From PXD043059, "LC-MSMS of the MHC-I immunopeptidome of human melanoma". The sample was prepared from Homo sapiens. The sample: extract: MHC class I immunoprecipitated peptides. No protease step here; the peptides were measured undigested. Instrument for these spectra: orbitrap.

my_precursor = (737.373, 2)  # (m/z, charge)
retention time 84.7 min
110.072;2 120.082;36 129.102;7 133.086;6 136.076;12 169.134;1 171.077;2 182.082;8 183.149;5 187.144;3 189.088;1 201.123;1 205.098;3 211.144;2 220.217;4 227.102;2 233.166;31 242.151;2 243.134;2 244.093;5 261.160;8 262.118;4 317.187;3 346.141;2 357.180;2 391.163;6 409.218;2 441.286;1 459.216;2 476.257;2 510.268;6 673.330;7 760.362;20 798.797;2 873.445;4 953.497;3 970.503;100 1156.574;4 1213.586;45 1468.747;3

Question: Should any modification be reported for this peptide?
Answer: None to report.

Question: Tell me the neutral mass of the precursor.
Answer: M = (m/z − 1.00728) × 2 = 1472.731 Da.

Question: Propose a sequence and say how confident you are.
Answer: LFGGEPLSYTRFS, 99%

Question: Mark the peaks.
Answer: 120.08 [imm F]; 136.08 [imm Y]; 183.15 [PL-CO internal]; 201.12 [LS internal]; 205.10 [FG internal]; 211.14 [PL internal]; 227.10 [EP internal]; 233.17 [a2+]; 244.09 [GGE internal]; 261.16 [b2+]; 262.12 [FGG internal]; 391.16 [FGGE internal]; 409.22 [y3+]; 510.27 [y4+]; 673.33 [y5+]; 760.36 [y6+]; 873.45 [y7+]; 970.50 [y8+]; 1156.57 [y10+]; 1213.59 [y11+]

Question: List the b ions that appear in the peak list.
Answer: b2.